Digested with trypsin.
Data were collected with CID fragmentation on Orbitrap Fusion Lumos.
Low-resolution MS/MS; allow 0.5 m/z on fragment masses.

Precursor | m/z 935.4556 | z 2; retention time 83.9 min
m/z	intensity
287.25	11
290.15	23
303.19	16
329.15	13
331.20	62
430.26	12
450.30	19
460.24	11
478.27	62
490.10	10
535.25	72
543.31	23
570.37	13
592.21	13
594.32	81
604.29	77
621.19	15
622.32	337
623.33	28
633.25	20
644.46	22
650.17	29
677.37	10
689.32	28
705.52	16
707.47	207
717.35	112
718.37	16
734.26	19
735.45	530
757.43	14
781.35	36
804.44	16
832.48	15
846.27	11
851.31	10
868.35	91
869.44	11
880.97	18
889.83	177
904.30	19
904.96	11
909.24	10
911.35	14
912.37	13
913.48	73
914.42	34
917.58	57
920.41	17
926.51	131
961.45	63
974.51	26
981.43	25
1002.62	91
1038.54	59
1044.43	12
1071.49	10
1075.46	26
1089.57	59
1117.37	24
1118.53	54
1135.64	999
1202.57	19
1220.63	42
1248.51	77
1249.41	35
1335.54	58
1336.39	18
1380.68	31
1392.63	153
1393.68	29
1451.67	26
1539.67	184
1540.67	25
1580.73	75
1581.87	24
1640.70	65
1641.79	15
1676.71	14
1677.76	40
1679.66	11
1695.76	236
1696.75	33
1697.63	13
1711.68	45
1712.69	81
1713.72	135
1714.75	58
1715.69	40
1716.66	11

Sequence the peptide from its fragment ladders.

The precursor at m/z 935.4556 with charge 2+ has a neutral mass of 1868.897 Da.

y ions read from the C-terminal end; the starting point is water plus a proton (19.018):
y2 290.15: +271.13 = tentatively D + R, order unknown
y(n) 650.17: +360.02 = residues not identified by this step
y(n) 781.35: +131.18 = M
y(n) 868.35: +87.00 = S
y(n) 981.43: +113.08 = L/I
y(n) 1038.54: +57.11 = G
y(n) 1135.64: +97.10 = P
y(n) 1248.51: +112.87 = L/I
y(n) 1335.54: +87.03 = S
y(n) 1392.63: +57.09 = G
y(n) 1539.67: +147.04 = F
Intact peptide (MH+) less the final y ion: 330.23 = T with the terminal +229.16

b ions, from the N-terminus, starting at a proton (1.007):
b1 331.20: +330.19 = T with the terminal +229.16
b2 478.27: +147.07 = F
b3 535.25: +56.98 = G
b4 622.32: +87.07 = S
b5 735.45: +113.13 = L/I
b(n) 1002.62: +267.17 = residues not identified by this step
b(n) 1089.57: +86.95 = S
b(n) 1220.63: +131.06 = M
b(n) 1380.68: +160.05 = C(+57.02)
b(n) 1451.67: +70.99 = A
b(n) 1580.73: +129.06 = E
b(n) 1695.76: +115.03 = D
Final b -> MH+ less water: 156.13 = R

With a calculated mass of 1868.896 Da, [TMT6plex]-TFGSLPGLSMC[Carbamidomethyl]AEDR is the matched peptide. The ladders do not distinguish L from I.

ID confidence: 0.99
Fragment matches: 290.15: y2 +DR, 650.17: y5 +C[Carbamidomethyl]AE, 781.35: y6 +M, 868.35: y7 +S, 981.43: y8 +L, 1038.54: y9 +G, 1135.64: y10 +P, 1248.51: y11 +L, 1335.54: y12 +S, 1392.63: y13 +G, 1539.67: y14 +F, 331.20: b1 +[TMT6plex]-T, 478.27: b2 +F, 535.25: b3 +G, 622.32: b4 +S, 735.45: b5 +L, 1002.62: b8 +PGL, 1089.57: b9 +S, 1220.63: b10 +M, 1380.68: b11 +C[Carbamidomethyl], 1451.67: b12 +A, 1580.73: b13 +E, 1695.76: b14 +D, 633.25: y5-NH3, 1117.37: y10-H2O, 1118.53: y10-NH3, 604.29: b4-H2O, 717.35: b5-H2O, 1677.76: b14-H2O, 594.32: a4, 707.47: a5, 974.51: a8, 926.51: parent-H2O++, 623.33: b4 isotope, 718.37: b5-H2O isotope, 869.44: y7 isotope, 1249.41: y11 isotope, 1336.39: y12 isotope, 1393.68: y13 isotope, 1540.67: y14 isotope, 1581.87: b13 isotope, 1696.75: b14 isotope